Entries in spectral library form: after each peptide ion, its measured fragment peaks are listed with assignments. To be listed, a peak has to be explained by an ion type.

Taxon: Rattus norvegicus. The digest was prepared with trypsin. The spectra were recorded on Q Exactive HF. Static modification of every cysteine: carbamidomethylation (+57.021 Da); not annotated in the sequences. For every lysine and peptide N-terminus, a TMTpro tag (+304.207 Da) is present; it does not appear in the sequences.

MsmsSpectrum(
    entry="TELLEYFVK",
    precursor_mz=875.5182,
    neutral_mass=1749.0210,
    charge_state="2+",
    ions={
    120.081: (27.3, "Imm-F"),
    136.076: (14.7, "Imm-Y"),
    305.215: (22.2, "whole tag"),
    406.262: (14.3, "b1"),
    451.320: (58.7, "y1"),
    535.305: (20.0, "b2"),
    550.389: (17.9, "y2"),
    620.394: (4.4, "a3"),
    648.390: (23.7, "b3"),
    697.458: (19.1, "y3"),
    761.475: (25.8, "b4"),
    860.521: (21.7, "y4"),
    890.516: (43.1, "b5"),
    989.564: (13.1, "y5"),
    1025.586: (6.5, "a6"),
    1053.580: (30.5, "b6"),
    1102.648: (8.7, "y6"),
    1172.651: (5.8, "a7"),
    1200.648: (25.7, "b7"),
    1299.717: (14.9, "b8"),
    1750.033: (100.0, "precursor")
}
)
Reliability: 99%